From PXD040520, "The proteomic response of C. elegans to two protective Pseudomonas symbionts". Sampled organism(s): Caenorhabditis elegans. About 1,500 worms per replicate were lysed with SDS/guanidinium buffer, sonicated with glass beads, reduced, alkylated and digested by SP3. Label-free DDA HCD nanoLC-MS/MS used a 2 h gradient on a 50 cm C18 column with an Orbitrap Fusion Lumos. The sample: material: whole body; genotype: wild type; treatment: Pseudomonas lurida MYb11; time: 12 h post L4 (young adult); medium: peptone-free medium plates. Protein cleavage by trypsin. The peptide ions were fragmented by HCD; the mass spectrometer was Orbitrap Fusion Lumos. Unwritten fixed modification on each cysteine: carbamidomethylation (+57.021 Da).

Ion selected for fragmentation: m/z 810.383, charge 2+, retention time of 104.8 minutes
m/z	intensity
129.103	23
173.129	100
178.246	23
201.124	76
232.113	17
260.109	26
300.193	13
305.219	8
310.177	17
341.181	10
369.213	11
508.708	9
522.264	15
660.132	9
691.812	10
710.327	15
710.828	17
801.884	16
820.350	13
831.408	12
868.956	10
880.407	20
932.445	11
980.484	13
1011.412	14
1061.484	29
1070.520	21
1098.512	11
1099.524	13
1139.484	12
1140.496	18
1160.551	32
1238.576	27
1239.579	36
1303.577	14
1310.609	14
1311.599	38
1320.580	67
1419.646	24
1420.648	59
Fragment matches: a2+ (173.129) | b2+ (201.124) | internal VC-CO (232.113) | internal VC (260.109) | b3+ (300.193) | y2+ (310.177) | internal PDK (341.181) | y4+ (522.264) | b6+ (710.327) | precursor-NH3++ (801.884) | y9+ (1061.484) | a10+ (1070.520) | b10+ (1098.512) | b10+ M+1 (1099.524) | y10+ (1160.551) | y11-NH3+ (1303.577) | b12+ (1310.609) | y11+ (1320.580) | y12+ (1419.646)
Match: TVVCVELSTSPDKY plus a sodium ion in place of a proton (+21.982 Da), site not determined
Confidence: high, 90%